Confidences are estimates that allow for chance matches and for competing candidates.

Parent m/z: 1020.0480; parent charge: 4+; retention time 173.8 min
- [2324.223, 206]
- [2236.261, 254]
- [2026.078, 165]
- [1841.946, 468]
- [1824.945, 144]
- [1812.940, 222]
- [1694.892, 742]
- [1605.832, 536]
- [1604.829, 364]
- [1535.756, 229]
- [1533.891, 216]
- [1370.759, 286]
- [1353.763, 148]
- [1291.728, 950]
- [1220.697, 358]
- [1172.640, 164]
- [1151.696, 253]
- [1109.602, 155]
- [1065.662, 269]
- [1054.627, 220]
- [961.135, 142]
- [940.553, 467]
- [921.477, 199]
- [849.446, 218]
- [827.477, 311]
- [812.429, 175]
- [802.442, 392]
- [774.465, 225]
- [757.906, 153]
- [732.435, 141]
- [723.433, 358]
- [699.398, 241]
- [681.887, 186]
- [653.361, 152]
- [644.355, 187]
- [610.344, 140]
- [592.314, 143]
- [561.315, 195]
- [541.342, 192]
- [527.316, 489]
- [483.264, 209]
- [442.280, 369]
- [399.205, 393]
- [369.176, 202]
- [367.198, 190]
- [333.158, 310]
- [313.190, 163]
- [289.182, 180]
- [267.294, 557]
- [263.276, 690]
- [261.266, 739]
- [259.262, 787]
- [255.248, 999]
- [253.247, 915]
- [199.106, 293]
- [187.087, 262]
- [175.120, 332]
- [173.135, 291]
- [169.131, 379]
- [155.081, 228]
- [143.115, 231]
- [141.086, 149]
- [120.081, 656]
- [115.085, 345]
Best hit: [+304.2071]-LHPAPEATVAATC[+57.0215]AFPSVQAAVDSTVQILQSAVPVAR (90%)
Chemical formula: C174[13C]7H295N47[15N]2O55S
Monoisotopic mass: 4076.1689 Da
Error: -1.5 ppm
Share of listed intensity explained: 38%
Cleavages seen: 16 of 36
Neutral mass: 4076.163 Da
Residues whose order the peaks leave open: L1-A4, P5-T8, T12-C13, P16-S17, V18-A20, A21-Q27, Q30-A32, P34-A36
Labelled peaks: 120.08 -> Imm-F; 175.12 -> y1; 369.18 -> int APEA; 442.28 -> y4; 527.32 -> y10 2+; 541.34 -> y5; 561.32 -> b8 2+; 681.89 -> b11 2+; 723.43 -> b4; 812.43 -> b13 2+; 827.48 -> y8; 921.48 -> b15 2+; 940.55 -> y9; 1109.60 -> y22-H2O 2+; 1220.70 -> b9; 1291.73 -> b10; 1605.83 -> b13-H2O; 1694.89 -> b14; 1841.95 -> b15; 2026.08 -> b17; 2236.26 -> y22; 2324.22 -> b20

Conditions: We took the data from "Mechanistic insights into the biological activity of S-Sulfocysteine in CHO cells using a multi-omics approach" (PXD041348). Sampled organism(s): Cricetulus griseus. Sample conditions: run type: fraction series; strain: CHO-K1 GS; material: cells; extract: tryptic peptides, high pH reversed-phase fraction; fraction: fraction 4. The proteins underwent trypsin digestion. The measurements were made on timsTOF Pro.